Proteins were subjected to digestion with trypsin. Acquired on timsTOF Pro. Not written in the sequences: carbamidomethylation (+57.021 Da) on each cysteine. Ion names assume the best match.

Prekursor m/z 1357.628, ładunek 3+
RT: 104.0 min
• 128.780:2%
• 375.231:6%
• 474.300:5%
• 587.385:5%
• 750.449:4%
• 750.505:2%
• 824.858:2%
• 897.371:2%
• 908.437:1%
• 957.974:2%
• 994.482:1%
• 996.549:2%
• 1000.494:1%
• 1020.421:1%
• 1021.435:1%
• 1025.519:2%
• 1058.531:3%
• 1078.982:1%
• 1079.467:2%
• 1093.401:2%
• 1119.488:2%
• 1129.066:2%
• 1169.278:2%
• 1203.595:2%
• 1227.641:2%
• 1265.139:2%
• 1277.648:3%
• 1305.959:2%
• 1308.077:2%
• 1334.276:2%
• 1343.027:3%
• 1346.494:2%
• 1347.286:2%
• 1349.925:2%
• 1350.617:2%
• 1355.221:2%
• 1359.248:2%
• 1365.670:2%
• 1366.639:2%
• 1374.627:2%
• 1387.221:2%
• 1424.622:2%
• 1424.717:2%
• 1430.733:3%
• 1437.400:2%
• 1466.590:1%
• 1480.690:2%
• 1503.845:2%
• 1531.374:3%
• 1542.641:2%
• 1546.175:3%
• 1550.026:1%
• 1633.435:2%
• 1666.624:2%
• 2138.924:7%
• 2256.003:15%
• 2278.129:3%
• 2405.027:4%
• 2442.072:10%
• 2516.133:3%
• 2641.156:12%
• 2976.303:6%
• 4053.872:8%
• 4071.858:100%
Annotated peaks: 375.231: y(3)+ | 474.300: y(4)+ | 587.385: y(5)+ | 750.449: y(6)+ | 1430.733: y(12)+ | 908.437: y(16)++ | 957.974: y(17)++ | 2278.129: y(20)+ | 1203.595: y(21)++ | 897.371: b(15)++ | 1078.982: b(18)++ | 2256.003: b(19)+ | 2442.072: b(21)+ | 2641.156: b(23)+ | 2976.303: b(26)+ | 1546.175: b(27)++ | 1020.421: b(17)-H2O++ | 2138.924: b(18)-H2O+ | 1119.488: b(19)-H2O++
Best candidate: DEPLSCDKEEDFSIQYTVVGEAQGFMDVMYLVLSR
P(correct): 0.90
Other contenders: -
Mods: only the fixed ones
Calculated mass: 4069.8635 Da
Intensity explained: 32%
From protein: Alpha-2-macroglobulin (LOC116038995, A0A8D0CPX6)